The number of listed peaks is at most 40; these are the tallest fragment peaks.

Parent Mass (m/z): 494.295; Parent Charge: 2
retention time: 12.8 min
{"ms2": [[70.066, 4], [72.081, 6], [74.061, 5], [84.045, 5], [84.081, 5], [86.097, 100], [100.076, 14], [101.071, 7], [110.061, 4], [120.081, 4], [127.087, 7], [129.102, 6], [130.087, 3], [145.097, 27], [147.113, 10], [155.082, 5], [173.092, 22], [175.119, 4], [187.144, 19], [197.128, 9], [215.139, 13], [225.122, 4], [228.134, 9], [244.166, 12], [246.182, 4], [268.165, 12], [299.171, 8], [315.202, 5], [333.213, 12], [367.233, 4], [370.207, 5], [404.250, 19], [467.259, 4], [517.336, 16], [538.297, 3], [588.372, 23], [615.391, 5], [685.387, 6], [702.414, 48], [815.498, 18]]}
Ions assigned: [(147.113, "y1"), (246.182, "y2"), (333.213, "y3"), (404.250, "y4"), (517.336, "y5"), (588.372, "y6"), (702.414, "y7"), (815.498, "y8"), (173.092, "b2"), (129.102, "y1-H2O"), (130.087, "y1-NH3"), (315.202, "y3-H2O"), (685.387, "y7-NH3"), (155.082, "b2-H2O"), (268.165, "b3-H2O"), (145.097, "a2"), (187.144, "int TI-CO"), (197.128, "int TI-H2O"), (215.139, "int TI"), (228.134, "int IN"), (299.171, "int INA"), (370.207, "int NALA"), (72.081, "Imm-V"), (74.061, "Imm-T"), (84.081, "Imm-K-NH3"), (86.097, "Imm-L/I")]
Candidate sequences:
* ATINALASVK, probability 0.99
PTMs: none
Chemical formula: C43H78N12O14
Cleavages seen: 8 of 9
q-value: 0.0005
Precursor neutral mass: 986.575 Da
Residues whose order the peaks leave open: A1-T2

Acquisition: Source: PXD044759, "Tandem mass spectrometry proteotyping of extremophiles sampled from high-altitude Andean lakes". Environmental isolates cultivated from high-altitude Andean lakes were identified by tandem mass spectrometry proteotyping and compared with 16S rRNA gene sequencing. This dataset holds the shotgun proteome of isolate SS13, a potential new genus related to Chromatiaceae/Alteromonadaceae, searched against a Rheinheimera pan-proteome and its own genome-derived database. Cells grown in liquid culture; proteins loaded on SP3 beads, reduced, alkylated and trypsin-digested; peptides analysed by shotgun LC-MS/MS on a Q Exactive HF. Recorded for this sample: organism: unclassified Chromatiaceae bacterium; strain: isolate SS13; material: cells. Cleavage enzyme: trypsin. The mass spectrometer was Q Exactive HF.